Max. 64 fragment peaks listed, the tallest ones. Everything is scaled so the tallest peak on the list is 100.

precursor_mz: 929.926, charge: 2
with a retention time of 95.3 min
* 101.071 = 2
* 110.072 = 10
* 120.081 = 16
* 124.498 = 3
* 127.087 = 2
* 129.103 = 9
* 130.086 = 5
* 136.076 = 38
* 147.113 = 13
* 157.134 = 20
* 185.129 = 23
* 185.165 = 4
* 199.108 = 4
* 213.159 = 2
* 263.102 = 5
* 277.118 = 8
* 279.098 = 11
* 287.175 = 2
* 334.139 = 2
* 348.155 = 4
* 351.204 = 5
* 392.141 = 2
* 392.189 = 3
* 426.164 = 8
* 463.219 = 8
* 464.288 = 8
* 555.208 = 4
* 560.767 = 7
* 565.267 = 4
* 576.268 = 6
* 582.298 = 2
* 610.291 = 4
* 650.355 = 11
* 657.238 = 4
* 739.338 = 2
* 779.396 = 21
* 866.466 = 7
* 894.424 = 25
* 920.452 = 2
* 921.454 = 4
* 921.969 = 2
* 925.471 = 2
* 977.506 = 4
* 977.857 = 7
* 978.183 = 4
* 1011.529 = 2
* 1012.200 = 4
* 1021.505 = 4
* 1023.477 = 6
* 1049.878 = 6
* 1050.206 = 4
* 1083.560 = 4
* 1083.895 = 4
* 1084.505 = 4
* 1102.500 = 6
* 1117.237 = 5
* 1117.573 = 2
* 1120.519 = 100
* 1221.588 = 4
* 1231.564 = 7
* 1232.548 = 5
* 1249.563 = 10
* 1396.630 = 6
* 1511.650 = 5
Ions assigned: y1 +K at 147.113 | y3 +GF at 351.204 | y4 +L at 464.288 | y6 +GE at 650.355 | y7 +E at 779.396 | y8 +N[+0.9840] at 894.424 | y9 +E at 1023.477 | y10 +P at 1120.519 | y10 2+ at 560.767 | y11 +E at 1249.563 | y12 +F at 1396.630 | y13 +D at 1511.650 | b2 +AL at 185.129 | b4 +YD at 463.219 | b5 +F at 610.291 | b6 +E at 739.338 | y1-H2O at 129.103 | y1-NH3 at 130.086 | y10-H2O at 1102.500 | y11-H2O at 1231.564 | y11-NH3 at 1232.548 | a2 at 157.134 | a5 at 582.298 | int. DF at 263.102 | int. FE at 277.118 | int. YD at 279.098 | int. YDFE at 555.208 | int. PEN[+0.9840]EGE at 657.238 | imm. F at 120.081 | imm. Y at 136.076
Interpretation: ALYDFEPEN[+0.9840]EGELGFK
Match confidence: confident, 99%
Modifications: deamidation on N9
Explained intensity: 74%
Cleavages seen: 12 of 15
Protein's organism: Mus musculus
Neutral mass: 1857.837 Da
Residues the ladder does not order: A1-L2, G11-E12, G14-F15

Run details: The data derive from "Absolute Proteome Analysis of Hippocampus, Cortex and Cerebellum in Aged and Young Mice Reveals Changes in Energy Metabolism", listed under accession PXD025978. The analysed material came from Mus musculus. Digestion of the proteins employed trypsin. Instrument used: Q Exactive HF. Fragmentation used: HCD.